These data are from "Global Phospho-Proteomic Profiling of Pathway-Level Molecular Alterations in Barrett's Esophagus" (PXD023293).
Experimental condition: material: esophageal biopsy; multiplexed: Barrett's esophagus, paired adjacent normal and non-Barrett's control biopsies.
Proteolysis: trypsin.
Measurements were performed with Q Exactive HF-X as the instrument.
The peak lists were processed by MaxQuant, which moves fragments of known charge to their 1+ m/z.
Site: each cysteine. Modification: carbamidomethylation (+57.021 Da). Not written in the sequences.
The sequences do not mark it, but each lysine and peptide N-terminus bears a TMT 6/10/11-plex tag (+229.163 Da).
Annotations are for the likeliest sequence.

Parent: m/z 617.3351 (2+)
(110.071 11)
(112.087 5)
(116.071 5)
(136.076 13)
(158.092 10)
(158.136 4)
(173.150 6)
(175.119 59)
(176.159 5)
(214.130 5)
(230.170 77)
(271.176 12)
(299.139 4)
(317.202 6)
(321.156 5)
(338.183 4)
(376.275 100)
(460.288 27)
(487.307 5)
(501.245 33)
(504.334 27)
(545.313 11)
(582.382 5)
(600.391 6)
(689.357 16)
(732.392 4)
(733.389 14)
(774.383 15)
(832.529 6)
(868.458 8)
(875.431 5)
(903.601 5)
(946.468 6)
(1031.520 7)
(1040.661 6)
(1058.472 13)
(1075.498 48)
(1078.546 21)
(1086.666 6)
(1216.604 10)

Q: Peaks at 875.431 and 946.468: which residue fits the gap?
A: The match is alanine (A): gap 71.037, residue mass 71.037.

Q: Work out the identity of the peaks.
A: 112.087 -> R-NH3 immonium, 158.092 -> y1-NH3, 175.119 -> y1, 230.170 -> tag ion, 271.176 -> y2-NH3, 317.202 -> b1, 460.288 -> y4, 545.313 -> b3, 689.357 -> y7, 774.383 -> b6, 875.431 -> b7, 946.468 -> b8

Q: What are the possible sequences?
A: SLDGGDTAIR [0.99]

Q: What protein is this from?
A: Mucin-5B (MUC5B, Q9HC84), residues 484 to 493.

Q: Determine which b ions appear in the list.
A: b1, b3, b6, b7 and b8.

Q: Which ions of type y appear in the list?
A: y1, y4 and y7.